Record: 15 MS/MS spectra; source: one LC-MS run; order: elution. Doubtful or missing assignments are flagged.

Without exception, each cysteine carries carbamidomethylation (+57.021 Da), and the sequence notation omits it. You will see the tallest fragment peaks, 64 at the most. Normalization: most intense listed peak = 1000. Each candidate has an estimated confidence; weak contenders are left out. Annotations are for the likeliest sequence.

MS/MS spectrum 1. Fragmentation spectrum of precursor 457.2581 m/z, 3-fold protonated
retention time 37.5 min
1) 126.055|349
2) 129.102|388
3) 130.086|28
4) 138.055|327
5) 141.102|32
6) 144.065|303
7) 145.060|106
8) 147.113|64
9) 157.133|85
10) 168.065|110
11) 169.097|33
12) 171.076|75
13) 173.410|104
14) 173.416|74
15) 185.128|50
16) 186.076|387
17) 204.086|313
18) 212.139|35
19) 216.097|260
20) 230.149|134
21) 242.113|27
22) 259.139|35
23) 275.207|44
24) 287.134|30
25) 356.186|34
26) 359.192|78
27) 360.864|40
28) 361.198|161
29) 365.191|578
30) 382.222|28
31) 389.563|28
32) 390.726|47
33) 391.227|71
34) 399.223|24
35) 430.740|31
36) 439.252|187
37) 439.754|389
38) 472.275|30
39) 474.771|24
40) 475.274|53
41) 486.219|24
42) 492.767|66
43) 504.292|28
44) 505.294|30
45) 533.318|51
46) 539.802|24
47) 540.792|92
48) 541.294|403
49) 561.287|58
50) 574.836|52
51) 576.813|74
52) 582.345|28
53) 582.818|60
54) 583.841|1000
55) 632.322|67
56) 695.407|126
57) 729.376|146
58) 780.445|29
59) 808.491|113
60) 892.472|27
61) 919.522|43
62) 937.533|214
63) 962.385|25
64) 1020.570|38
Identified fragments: y1 +K = 147.113, y2 +K = 275.207, y6 = 695.407, y7 +L = 808.491, y8 +E = 937.533, y9++ +K = 533.318, b2 +TK = 230.149, b3 +E = 359.192, b4 +L = 472.275, b8 = 892.472, b9 +K = 1020.570, y1-H2O = 129.102, y1-NH3 = 130.086, y8-H2O = 919.522, b2-H2O = 212.139, ox HexNAc fragment = 138.055, ox HexNAc fragment = 144.065, ox HexNAc-2H2O = 168.065, ox HexNAc-H2O = 186.076, ox HexNAc = 204.086, Y0+++ = 389.563, Y0++ = 583.841
Peptide: TKELGYTVKK, carrying O-linked sugar of composition HexNAc1 (+203.079 Da) at an undetermined site (0.90)
Precursor neutral mass: 1368.752 Da

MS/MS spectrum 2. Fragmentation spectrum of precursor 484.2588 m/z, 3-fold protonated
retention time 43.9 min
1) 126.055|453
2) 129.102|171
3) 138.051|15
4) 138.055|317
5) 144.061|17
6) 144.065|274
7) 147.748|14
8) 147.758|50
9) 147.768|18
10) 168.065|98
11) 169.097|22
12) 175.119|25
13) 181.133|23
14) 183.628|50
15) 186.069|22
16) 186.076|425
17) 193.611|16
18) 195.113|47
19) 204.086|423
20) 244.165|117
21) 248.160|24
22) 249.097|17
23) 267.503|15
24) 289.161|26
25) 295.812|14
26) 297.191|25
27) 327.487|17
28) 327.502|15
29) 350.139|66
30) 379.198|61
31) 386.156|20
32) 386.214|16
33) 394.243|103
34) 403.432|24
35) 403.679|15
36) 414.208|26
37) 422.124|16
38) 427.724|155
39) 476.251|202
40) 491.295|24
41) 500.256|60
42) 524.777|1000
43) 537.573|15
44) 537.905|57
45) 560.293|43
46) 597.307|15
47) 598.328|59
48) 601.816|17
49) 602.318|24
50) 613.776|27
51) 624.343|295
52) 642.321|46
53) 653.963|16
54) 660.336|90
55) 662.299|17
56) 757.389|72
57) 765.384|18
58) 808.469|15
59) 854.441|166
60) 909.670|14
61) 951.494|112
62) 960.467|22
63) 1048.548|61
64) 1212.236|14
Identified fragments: y2 +PK = 244.165, y6 = 660.336, y7 +P = 757.389, y7++ = 379.198, y8 +P = 854.441, y8++ = 427.724, y9 +P = 951.494, y9++ = 476.251, y10 +P = 1048.548, y10++ = 524.777, y11++ +A = 560.293, b3 +KAP = 297.191, b4 +P = 394.243, b5 +P = 491.295, y1-H2O = 129.102, y6-H2O = 642.321, ox HexNAc fragment = 138.055, ox HexNAc fragment = 144.065, ox HexNAc-2H2O = 168.065, ox HexNAc-H2O = 186.076, ox HexNAc = 204.086, Y0++ = 624.343, int AP = 169.097, int PP = 195.113
Peptide: KAPPPPPTSMPK plus O-linked sugar of composition HexNAc1 (+203.079 Da), site not determined (0.90)
Precursor neutral mass: 1449.755 Da

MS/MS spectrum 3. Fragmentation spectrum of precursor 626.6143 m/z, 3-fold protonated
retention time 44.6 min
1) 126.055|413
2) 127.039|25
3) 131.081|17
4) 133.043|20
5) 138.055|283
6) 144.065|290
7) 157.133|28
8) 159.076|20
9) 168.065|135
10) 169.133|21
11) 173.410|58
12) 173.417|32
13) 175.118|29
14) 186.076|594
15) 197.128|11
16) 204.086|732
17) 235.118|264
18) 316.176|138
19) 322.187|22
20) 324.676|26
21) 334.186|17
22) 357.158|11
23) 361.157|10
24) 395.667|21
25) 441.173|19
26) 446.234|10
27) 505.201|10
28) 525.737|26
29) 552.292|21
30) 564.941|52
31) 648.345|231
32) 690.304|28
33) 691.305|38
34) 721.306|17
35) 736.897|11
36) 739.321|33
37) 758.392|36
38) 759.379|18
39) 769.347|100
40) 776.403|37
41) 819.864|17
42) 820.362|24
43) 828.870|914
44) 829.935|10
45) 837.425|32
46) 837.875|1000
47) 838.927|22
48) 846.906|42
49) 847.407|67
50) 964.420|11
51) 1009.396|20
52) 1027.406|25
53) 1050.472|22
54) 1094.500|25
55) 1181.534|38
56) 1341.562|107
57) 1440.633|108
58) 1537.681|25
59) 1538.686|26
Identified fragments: y1 +R = 175.118, y2 +F = 322.187, y5 +PTQ = 648.345, y5++ = 324.676, y6 +Q = 776.403, y9 +GTC = 1094.500, y10 +S = 1181.534, y11 +C = 1341.562, y12 +V = 1440.633, y13 +P = 1537.681, y13++ = 769.347, b2 +HP = 235.118, b3 +V = 334.186, b7 = 739.321, b9 +CQ = 1027.406, y6-H2O = 758.392, y6-NH3 = 759.379, b3-H2O = 316.176, b7-H2O = 721.306, b7-H2O++ = 361.157, b8-H2O++ = 441.173, b9-H2O = 1009.396, b9-H2O++ = 505.201, ox HexNAc fragment = 138.055, ox HexNAc fragment = 144.065, ox HexNAc-2H2O = 168.065, ox HexNAc-H2O = 186.076, ox HexNAc = 204.086, Y0++ = 837.875, int GT-CO = 131.081, int GT = 159.076, int PV-CO = 169.133, int PV = 197.128, int PVC = 357.158, imm C(cam) = 133.043, y13 isotope = 1538.686
Peptide: HPVCSGTCQPTQFR with O-linked sugar of composition HexNAc1 (+203.079 Da) (unlocalised) (0.90)
Precursor neutral mass: 1876.821 Da

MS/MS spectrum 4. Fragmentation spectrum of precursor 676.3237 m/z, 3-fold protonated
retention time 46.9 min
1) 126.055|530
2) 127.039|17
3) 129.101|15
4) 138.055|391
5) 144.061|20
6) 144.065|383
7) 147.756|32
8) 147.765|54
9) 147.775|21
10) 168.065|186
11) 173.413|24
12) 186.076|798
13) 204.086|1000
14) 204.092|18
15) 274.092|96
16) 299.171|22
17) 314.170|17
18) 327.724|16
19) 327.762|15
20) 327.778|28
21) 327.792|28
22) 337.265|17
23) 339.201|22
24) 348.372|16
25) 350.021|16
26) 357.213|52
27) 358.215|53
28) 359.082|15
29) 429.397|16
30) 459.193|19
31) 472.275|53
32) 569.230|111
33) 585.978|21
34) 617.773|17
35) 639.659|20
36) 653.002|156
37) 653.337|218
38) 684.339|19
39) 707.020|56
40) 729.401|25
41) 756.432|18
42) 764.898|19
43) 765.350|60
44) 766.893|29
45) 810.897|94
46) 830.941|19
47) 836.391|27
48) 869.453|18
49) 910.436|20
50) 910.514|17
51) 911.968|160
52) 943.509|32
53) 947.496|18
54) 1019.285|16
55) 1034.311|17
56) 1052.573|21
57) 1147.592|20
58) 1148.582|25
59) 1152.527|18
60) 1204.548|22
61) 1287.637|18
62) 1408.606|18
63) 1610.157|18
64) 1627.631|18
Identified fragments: none made
Peptide: none found
Precursor neutral mass: 2025.949 Da

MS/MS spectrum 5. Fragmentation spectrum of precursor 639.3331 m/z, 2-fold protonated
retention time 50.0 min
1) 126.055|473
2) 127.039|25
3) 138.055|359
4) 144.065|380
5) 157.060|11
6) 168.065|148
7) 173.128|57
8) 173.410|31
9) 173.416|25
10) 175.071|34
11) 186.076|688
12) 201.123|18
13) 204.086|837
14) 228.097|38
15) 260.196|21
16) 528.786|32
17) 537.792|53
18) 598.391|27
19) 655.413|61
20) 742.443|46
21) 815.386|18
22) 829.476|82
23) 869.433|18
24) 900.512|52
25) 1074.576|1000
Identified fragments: y2 +LK = 260.196, y5 +PQI = 598.391, y6 +G = 655.413, y7 +S = 742.443, y8 +S = 829.476, y9 +A = 900.512, b2 +SS = 175.071, b9 = 815.386, b2-H2O = 157.060, b3-H2O = 228.097, ox HexNAc fragment = 138.055, ox HexNAc fragment = 144.065, ox HexNAc-2H2O = 168.065, ox HexNAc-H2O = 186.076, ox HexNAc = 204.086, Y0++ = 537.792, Y0 = 1074.576
Peptide: SSASSGPQILK with O-linked sugar of composition HexNAc1 (+203.079 Da); the site is not settled (0.90)
Precursor neutral mass: 1276.652 Da

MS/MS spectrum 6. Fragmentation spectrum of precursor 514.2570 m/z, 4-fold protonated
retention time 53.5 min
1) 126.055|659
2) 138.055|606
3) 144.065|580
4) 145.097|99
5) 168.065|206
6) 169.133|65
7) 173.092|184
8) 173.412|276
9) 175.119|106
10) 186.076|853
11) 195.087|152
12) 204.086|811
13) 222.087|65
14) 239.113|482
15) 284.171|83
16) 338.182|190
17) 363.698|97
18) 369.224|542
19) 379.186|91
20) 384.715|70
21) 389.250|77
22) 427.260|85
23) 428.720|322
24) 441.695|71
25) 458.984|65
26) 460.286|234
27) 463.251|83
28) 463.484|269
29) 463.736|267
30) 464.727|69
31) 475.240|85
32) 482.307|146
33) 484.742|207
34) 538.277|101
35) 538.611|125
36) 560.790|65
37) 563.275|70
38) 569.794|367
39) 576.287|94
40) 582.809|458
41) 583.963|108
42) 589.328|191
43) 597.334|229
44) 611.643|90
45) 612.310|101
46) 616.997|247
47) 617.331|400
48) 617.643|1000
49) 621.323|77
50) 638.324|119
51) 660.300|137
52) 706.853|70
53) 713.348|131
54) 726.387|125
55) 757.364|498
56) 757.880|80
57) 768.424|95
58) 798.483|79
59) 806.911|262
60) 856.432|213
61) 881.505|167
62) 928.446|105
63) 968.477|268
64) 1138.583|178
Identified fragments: y1 +R = 175.119, y3 +TL = 389.250, y4 +A = 460.286, y5 +E = 589.328, y6 +H = 726.387, y6++ = 363.698, y8 +SD = 928.446, y8++ = 464.727, y10 +PI = 1138.583, y10++ = 569.794, y11++ +H = 638.324, y12++ +H = 706.853, y14++ +VT = 806.911, y14+++ = 538.277, y15+++ +H = 583.963, b2 +TH = 239.113, b3 +V = 338.182, b5 +TH = 576.287, b6 +H = 713.348, b10++ = 563.275, y10-H2O++ = 560.790, ox HexNAc fragment = 138.055, ox HexNAc fragment = 144.065, ox HexNAc-2H2O = 168.065, ox HexNAc-H2O = 186.076, ox HexNAc = 204.086, Y0++++ = 463.484, Y0+++ = 617.643, int AT-CO = 145.097, int AT = 173.092, int HVTH = 475.240, Y0++++ isotope = 463.736, y14+++ isotope = 538.611
Peptide: THVTHHPISDHEATLR, carrying O-linked sugar of composition HexNAc1 (+203.079 Da) at an undetermined site (0.90)
Precursor neutral mass: 2052.999 Da

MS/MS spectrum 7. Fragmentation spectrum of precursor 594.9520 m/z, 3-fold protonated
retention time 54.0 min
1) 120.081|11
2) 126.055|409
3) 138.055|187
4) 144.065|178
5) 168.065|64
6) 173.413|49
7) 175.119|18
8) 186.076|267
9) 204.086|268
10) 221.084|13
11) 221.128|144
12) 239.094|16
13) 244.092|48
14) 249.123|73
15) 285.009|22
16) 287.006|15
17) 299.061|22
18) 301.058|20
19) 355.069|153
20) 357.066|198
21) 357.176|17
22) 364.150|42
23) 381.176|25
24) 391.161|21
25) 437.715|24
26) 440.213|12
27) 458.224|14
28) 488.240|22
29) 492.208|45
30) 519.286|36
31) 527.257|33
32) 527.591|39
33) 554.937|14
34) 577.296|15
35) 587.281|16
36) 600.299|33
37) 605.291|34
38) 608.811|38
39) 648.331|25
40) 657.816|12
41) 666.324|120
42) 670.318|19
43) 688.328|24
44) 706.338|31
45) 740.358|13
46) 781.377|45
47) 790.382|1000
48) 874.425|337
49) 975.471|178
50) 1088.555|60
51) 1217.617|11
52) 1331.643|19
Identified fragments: y1 +R = 175.119, y4 +SKE = 519.286, y5 +E = 648.331, y7 +PE = 874.425, y7++ = 437.715, y8 +T = 975.471, y8++ = 488.240, y9 +L = 1088.555, y10++ +Q = 608.811, y11 +D = 1331.643, y11++ = 666.324, b2 +TF = 249.123, b3 +D = 364.150, b4 +Q = 492.208, b5 +L = 605.291, b6 +T = 706.338, y10-NH3++ = 600.299, y11-NH3++ = 657.816, b5-H2O = 587.281, b6-H2O = 688.328, a2 = 221.128, a5 = 577.296, ox HexNAc fragment = 138.055, ox HexNAc fragment = 144.065, ox HexNAc-2H2O = 168.065, ox HexNAc-H2O = 186.076, ox HexNAc = 204.086, Y0+++ = 527.257, Y0++ = 790.382, int DQ = 244.092, int DQL = 357.176, int FDQ = 391.161, int DQLT = 458.224, imm F = 120.081, Y0+++ isotope = 527.591
Peptide: TFDQLTPEESKER and O-linked sugar of composition HexNAc1 (+203.079 Da), position not fixed by the fragments (0.90)
Precursor neutral mass: 1781.834 Da

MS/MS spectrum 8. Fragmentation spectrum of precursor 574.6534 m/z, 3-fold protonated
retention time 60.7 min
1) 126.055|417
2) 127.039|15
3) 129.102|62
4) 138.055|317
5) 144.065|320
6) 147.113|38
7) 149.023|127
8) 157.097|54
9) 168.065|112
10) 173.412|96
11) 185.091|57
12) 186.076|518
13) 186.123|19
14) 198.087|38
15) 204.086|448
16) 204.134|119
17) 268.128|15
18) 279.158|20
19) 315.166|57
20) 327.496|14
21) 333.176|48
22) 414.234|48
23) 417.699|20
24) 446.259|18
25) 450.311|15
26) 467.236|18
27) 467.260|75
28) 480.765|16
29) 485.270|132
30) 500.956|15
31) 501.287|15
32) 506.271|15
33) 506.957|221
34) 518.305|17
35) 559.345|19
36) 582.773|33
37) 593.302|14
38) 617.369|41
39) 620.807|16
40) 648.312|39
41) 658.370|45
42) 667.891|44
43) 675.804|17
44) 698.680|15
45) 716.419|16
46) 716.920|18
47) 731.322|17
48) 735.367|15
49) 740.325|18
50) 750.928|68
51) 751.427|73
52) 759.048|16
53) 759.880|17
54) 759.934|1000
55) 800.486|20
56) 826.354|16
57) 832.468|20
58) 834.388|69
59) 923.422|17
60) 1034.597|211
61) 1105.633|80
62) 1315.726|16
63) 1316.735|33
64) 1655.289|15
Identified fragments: y1 +K = 147.113, y2 +G = 204.134, y3 +E = 333.176, y4 +I = 446.259, y5 +L = 559.345, y7 +LQ = 800.486, y9 +PH = 1034.597, y10 +A = 1105.633, y11++ +K = 617.369, y12++ +T = 667.891, y13++ +P = 716.419, b2 +SP = 185.091, b4 +TK = 414.234, b5 +A = 485.270, b8 +PHL = 832.468, b9++ +Q = 480.765, b12 +LIE = 1315.726, b12++ = 658.370, y1-H2O = 129.102, y2-H2O = 186.123, y3-H2O = 315.166, b3-H2O = 268.128, b5-H2O = 467.260, a2 = 157.097, ox HexNAc fragment = 138.055, ox HexNAc fragment = 144.065, ox HexNAc-2H2O = 168.065, ox HexNAc-H2O = 186.076, ox HexNAc = 204.086, Y0+++ = 506.957, Y0++ = 759.934, y13++ isotope = 716.920
Peptide: SPTKAPHLQLIEGK with O-linked sugar of composition HexNAc1 (+203.079 Da) (unlocalised) (0.90)
Precursor neutral mass: 1720.938 Da

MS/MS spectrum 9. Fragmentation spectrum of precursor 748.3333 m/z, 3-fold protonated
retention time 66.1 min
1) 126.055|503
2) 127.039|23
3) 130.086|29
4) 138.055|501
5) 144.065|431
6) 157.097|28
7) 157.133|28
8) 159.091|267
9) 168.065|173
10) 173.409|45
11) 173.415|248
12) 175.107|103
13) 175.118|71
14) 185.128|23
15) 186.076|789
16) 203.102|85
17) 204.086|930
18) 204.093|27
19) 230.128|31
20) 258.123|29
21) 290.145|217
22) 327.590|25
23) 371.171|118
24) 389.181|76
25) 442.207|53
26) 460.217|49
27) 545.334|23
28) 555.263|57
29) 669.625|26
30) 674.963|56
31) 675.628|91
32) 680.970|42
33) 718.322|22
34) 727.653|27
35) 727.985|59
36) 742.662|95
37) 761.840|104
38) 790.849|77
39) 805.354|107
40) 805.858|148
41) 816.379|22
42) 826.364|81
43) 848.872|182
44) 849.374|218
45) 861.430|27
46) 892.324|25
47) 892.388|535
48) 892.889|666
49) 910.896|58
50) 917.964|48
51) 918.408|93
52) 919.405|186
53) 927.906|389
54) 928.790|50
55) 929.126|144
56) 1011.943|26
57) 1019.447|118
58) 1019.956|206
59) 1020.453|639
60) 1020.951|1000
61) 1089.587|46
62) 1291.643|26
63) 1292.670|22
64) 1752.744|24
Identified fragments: none made
Peptide: no confident match
Precursor neutral mass: 2241.978 Da

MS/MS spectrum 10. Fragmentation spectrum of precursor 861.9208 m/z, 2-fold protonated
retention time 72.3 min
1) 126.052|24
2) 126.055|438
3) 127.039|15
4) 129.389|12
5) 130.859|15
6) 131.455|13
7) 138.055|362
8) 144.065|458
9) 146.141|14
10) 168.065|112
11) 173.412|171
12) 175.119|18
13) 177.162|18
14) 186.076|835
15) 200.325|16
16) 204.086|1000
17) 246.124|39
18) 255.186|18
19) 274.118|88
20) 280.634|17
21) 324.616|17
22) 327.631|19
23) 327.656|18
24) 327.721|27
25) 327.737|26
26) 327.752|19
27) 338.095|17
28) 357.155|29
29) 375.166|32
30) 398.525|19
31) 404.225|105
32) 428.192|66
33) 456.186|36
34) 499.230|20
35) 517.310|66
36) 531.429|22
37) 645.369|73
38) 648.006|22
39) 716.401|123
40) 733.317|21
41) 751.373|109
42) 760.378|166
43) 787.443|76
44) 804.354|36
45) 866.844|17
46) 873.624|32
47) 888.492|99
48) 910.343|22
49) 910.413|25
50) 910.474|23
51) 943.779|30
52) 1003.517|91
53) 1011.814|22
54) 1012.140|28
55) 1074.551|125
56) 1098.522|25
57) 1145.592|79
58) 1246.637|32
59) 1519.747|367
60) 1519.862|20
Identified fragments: y1 +R = 175.119, y3 +TQ = 404.225, y4 +I = 517.310, y5 +Q = 645.369, y6 +A = 716.401, y7 +A = 787.443, y8 +T = 888.492, y9 +D = 1003.517, y10 +A = 1074.551, y11 +A = 1145.592, y12 +T = 1246.637, b2 +SW = 274.118, b3 +T = 375.166, b7 = 733.317, b8 +A = 804.354, b3-H2O = 357.155, b4-H2O = 428.192, b5-H2O = 499.230, b11-H2O = 1098.522, a2 = 246.124, ox HexNAc fragment = 138.055, ox HexNAc fragment = 144.065, ox HexNAc-2H2O = 168.065, ox HexNAc-H2O = 186.076, ox HexNAc = 204.086, Y0++ = 760.378, Y0 = 1519.747
Peptide: SWTAADTAAQITQR + O-linked sugar of composition HexNAc1 (+203.079 Da) (site open) (0.90)
Precursor neutral mass: 1721.827 Da

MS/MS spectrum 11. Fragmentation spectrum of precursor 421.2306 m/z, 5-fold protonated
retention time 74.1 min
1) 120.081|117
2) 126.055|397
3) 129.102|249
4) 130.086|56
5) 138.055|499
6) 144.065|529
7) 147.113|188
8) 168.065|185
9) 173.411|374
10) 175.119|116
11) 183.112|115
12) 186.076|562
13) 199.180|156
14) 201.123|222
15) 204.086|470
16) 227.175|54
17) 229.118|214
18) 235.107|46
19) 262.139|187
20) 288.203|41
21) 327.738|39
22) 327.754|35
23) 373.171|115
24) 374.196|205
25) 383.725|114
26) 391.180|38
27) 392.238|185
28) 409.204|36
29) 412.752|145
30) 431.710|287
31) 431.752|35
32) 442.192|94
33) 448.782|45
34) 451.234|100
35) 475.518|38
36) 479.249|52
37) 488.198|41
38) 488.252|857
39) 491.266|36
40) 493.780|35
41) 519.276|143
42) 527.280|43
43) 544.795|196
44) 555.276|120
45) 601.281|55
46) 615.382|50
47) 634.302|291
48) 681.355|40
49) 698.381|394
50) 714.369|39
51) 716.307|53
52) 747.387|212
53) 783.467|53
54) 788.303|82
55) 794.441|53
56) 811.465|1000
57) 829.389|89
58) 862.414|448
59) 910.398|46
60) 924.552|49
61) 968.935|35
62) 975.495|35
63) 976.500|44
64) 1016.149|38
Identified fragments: y1 +K = 147.113, y2 +D = 262.139, y3 +E = 391.180, y4 +K = 519.276, y5 +D = 634.302, y6 +L = 747.387, y6++ = 374.196, y7 +D = 862.414, y7++ = 431.710, y8 +I = 975.495, y8++ = 488.252, y9++ +I = 544.795, b2++ +KK = 129.102, b6 = 698.381, b7 +I = 811.465, b8 +I = 924.552, y1-NH3 = 130.086, y3-H2O = 373.171, y8-H2O++ = 479.249, y12-NH3++ = 714.369, b6-NH3 = 681.355, b7-NH3 = 794.441, a7 = 783.467, ox HexNAc fragment = 138.055, ox HexNAc fragment = 144.065, ox HexNAc-2H2O = 168.065, ox HexNAc-H2O = 186.076, ox HexNAc = 204.086, Y0++++ = 475.518, int II-CO = 199.180, int ID-CO = 201.123, int II = 227.175, int ID = 229.118, int PTEN = 442.192, int DKED = 488.198, int PTENI = 555.276
Peptide: KKPT[Glycan:O-HexNAc1]ENIIIDLDKEDK (0.90)
Cleavages seen: 11 of 15 | Organism: Homo sapiens | Precursor neutral mass: 2101.117 Da

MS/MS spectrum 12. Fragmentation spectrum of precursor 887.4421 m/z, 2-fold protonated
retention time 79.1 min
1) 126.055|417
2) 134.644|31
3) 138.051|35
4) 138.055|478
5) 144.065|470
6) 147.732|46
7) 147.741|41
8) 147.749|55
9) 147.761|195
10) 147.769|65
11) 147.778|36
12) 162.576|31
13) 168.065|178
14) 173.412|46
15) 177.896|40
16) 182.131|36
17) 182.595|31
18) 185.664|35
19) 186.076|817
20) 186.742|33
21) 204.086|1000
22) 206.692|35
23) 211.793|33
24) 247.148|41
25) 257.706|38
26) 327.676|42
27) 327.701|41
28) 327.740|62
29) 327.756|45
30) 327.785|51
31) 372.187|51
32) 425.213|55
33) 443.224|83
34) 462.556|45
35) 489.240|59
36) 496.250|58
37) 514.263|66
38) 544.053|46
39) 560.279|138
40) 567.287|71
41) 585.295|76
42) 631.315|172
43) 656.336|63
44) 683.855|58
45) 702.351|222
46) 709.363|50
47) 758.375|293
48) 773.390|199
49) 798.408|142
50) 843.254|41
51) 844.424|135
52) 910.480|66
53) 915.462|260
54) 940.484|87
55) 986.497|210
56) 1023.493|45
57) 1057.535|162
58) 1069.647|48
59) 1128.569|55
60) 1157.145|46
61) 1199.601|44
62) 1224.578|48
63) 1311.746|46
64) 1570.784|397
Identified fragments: y5 = 489.240, y6 +A = 560.279, y7 +A = 631.315, y8 +A = 702.351, y9 +A = 773.390, y10 +A = 844.424, y11 +A = 915.462, y12 +A = 986.497, y13 +A = 1057.535, y14 +A = 1128.569, y15 +A = 1199.601, b5 = 372.187, b6 +A = 443.224, b7 +A = 514.263, b8 +A = 585.295, b9 +A = 656.336, b11 +AA = 798.408, b13 +AA = 940.484, b6-H2O = 425.213, b7-H2O = 496.250, b8-H2O = 567.287, b10-H2O = 709.363, ox HexNAc fragment = 138.055, ox HexNAc fragment = 144.065, ox HexNAc-2H2O = 168.065, ox HexNAc-H2O = 186.076, ox HexNAc = 204.086, Y0 = 1570.784
Peptide: GT[Glycan:O-HexNAc1]AAAAAAAAAAAAAGEGAR (0.90)
Cleavages seen: 11 of 19 | Organism: Homo sapiens | Precursor neutral mass: 1772.870 Da

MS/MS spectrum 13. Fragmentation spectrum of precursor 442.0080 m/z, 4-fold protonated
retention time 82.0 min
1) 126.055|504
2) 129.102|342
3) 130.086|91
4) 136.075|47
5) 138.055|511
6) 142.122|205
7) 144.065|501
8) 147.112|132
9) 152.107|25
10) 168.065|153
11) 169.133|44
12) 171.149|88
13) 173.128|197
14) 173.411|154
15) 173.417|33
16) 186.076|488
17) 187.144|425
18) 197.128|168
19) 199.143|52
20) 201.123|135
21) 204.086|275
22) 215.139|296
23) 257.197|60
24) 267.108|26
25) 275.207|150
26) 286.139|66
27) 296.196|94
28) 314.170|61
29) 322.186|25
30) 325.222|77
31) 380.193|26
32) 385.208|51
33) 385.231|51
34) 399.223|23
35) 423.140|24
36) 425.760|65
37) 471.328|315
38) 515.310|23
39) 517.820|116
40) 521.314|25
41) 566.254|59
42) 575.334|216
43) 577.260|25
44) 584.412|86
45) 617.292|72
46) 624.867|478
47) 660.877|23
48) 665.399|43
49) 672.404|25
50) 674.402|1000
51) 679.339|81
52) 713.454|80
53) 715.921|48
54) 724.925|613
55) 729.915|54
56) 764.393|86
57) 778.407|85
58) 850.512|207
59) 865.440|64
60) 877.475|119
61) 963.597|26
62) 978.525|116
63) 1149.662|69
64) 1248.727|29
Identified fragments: y1 +K = 147.112, y2 +K = 275.207, y4 +PV = 471.328, y5 +I = 584.412, y6 +E = 713.454, y7 +H = 850.512, y7++ = 425.760, y8 +L = 963.597, y9++ +A = 517.820, y10 +D = 1149.662, y10++ = 575.334, y11 +V = 1248.727, y11++ = 624.867, y12++ +V = 674.402, y13++ +T = 724.925, b2 +IT = 215.139, b9 = 978.525, y1-H2O = 129.102, y1-NH3 = 130.086, y2-H2O = 257.197, y12-H2O++ = 665.399, y13-H2O++ = 715.921, b2-H2O = 197.128, b3-H2O = 296.196, a2 = 187.144, ox HexNAc fragment = 138.055, ox HexNAc fragment = 144.065, ox HexNAc-2H2O = 168.065, ox HexNAc-H2O = 186.076, ox HexNAc = 204.086, Y0+++ = 521.314, int VV-CO = 171.149, int TV-CO = 173.128, int VV = 199.143, int TV = 201.123, int HE = 267.108, int VDA = 286.139, int VVD = 314.170, int ALH = 322.186, int PVK = 325.222, int LHE = 380.193, int VVDA = 385.208, int VDAL = 399.223
Peptide: IT[Glycan:O-HexNAc1]VVDALHEIPVKK (0.90)
Cleavages seen: 12 of 13 | Organism: Homo sapiens | Precursor neutral mass: 1764.003 Da

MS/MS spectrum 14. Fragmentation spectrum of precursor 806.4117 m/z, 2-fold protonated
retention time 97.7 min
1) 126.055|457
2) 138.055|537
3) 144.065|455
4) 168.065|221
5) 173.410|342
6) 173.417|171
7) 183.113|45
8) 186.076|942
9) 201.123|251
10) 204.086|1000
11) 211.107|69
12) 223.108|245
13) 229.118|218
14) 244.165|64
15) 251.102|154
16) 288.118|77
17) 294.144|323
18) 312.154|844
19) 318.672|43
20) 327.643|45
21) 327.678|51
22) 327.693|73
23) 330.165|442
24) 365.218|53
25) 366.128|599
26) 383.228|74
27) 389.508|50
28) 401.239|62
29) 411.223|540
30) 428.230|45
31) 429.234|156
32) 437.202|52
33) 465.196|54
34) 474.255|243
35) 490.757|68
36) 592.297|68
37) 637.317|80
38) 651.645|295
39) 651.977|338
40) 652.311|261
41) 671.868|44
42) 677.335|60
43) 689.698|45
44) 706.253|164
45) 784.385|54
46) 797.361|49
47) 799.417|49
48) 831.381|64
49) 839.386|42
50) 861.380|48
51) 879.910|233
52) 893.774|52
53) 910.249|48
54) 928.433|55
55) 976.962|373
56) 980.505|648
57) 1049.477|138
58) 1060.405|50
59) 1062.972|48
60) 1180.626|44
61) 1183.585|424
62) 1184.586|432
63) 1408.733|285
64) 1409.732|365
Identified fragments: y4 = 474.255, y5 +Y = 637.317, y6 +F = 784.385, y8 +PV = 980.505, y8++ = 490.757, y10 +TV = 1180.626, b2 +EV = 229.118, b3 +T = 330.165, b4 +V = 429.234, b2-H2O = 211.107, b3-H2O = 312.154, b4-H2O = 411.223, a2 = 201.123, a4 = 401.239, ox HexNAc fragment = 138.055, ox HexNAc fragment = 144.065, ox HexNAc-2H2O = 168.065, ox HexNAc-H2O = 186.076, ox HexNAc = 204.086, Y0 = 1408.733, Y0 isotope = 1409.732
Peptide: EVTVPVFYPTEK plus O-linked sugar of composition HexNAc1 (+203.079 Da), site not determined (0.90)
Precursor neutral mass: 1610.809 Da

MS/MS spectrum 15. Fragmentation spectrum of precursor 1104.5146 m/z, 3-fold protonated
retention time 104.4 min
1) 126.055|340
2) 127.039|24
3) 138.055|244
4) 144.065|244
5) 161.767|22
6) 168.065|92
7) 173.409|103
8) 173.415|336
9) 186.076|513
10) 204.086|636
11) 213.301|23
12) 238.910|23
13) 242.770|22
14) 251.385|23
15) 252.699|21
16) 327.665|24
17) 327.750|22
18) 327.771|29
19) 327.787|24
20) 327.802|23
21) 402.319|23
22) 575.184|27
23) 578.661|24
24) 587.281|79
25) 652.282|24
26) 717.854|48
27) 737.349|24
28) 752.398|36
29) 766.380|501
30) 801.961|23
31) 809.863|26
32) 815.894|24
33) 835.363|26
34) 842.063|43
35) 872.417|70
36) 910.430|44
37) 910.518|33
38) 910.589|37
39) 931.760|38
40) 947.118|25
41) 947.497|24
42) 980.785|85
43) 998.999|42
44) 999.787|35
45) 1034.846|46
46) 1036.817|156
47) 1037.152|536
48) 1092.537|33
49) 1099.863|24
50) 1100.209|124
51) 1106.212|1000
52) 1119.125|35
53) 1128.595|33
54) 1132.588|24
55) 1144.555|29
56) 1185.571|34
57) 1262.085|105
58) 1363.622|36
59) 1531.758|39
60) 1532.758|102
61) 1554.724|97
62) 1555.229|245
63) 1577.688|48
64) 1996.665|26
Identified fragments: none made
Peptide: no confident match
Precursor neutral mass: 3310.522 Da

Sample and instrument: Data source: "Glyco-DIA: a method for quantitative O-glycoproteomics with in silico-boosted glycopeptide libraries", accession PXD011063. The sample is from Homo sapiens. Experimental condition: material: cells; extract: tryptic digest, VVA lectin enrichment (Tn glycopeptides). Protein digestion was performed with trypsin. Acquired on Orbitrap Fusion with HCD.